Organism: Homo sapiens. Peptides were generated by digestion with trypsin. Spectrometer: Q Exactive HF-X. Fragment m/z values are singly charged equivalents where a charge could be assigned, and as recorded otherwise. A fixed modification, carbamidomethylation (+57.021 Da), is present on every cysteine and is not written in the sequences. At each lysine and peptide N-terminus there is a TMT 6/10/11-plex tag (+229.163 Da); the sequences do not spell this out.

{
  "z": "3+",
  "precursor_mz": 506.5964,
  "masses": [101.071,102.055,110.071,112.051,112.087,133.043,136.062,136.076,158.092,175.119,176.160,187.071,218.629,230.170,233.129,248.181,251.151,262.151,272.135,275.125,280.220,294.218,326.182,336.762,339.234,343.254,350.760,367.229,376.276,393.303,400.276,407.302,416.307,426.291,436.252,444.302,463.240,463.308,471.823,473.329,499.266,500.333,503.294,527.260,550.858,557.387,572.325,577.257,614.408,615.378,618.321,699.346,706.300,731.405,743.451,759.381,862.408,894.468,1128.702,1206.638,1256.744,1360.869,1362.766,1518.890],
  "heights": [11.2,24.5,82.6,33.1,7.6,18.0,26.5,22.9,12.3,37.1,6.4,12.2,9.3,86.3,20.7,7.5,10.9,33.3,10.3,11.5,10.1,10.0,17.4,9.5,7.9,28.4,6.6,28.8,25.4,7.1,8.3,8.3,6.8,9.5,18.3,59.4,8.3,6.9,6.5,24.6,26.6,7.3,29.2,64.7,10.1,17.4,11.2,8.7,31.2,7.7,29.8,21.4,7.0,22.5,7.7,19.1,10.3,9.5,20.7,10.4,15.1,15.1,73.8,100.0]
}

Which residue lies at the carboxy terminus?
Arginine [R].

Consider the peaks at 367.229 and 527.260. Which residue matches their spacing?
The separation is 160.031, consistent with cysteine (C) with carbamidomethylation at residue mass 160.031.

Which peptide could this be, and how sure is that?
- HCPYLDTINR (confidence 99%)

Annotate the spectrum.
110.071 (imm. H); 112.087 (imm. R-NH3); 133.043 (imm. C(cam)); 136.076 (imm. Y); 158.092 (y1-NH3+); 175.119 (y1+); 230.170 (whole tag); 272.135 (y2-NH3+); 339.234 (a1+); 367.229 (b1+); 499.266 (a2+); 503.294 (y4+); 527.260 (b2+); 618.321 (y5+); 731.405 (y6+); 894.468 (y7+)

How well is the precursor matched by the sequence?
Expected m/z 506.5959; deviation +0.9 ppm.

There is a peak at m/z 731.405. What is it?
Peak at m/z 731.405, assigned y6+: the last 6 residues (LDTINR), charge 1+.

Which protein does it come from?
Ubiquitin carboxyl-terminal hydrolase 39 (USP39, Q53GS9), residues 104 to 113.

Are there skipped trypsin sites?
None.